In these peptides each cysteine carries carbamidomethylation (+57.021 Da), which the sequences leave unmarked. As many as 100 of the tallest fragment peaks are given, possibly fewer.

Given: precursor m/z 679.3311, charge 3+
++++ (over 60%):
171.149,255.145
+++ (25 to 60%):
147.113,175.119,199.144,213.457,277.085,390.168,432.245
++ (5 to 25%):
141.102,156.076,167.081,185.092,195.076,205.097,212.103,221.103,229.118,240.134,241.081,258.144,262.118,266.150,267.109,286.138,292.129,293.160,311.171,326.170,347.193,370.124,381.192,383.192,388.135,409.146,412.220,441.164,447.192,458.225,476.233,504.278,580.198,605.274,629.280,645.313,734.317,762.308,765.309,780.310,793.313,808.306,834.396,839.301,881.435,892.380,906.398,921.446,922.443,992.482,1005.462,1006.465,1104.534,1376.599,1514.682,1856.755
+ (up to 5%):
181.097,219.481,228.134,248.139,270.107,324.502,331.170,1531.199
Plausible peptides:
1) VVLPNHEEGEVVEEEAEK | 0.90
Modified residues: none
Precursor mass error: -1.5 ppm
Intensity explained: 30%
Backbone bonds with an ion: 8 of 17
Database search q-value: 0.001
Protein's organism: Saccharomyces cerevisiae
Order taken from the database: L3-H6, E7-E10, A16-E17
Interpreted peaks: a2 = 171.149; b2 = 199.144; y1 = 147.113; y6 = 734.317; y2-18 = 258.144; y3 = 347.193; y4-18 = 458.225; y5 = 605.274; y4 = 476.233; internal EEE-18 = 370.124; y12 = 1376.599; b10 = 1104.534; internal GEV = 286.138; internal EEE = 388.135

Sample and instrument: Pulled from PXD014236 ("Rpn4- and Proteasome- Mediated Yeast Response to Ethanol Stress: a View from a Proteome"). The origin of the sample is Saccharomyces cerevisiae. Sample details: medium: YPD. Enzymatic digestion was performed using trypsin. Instrument | Q Exactive HF.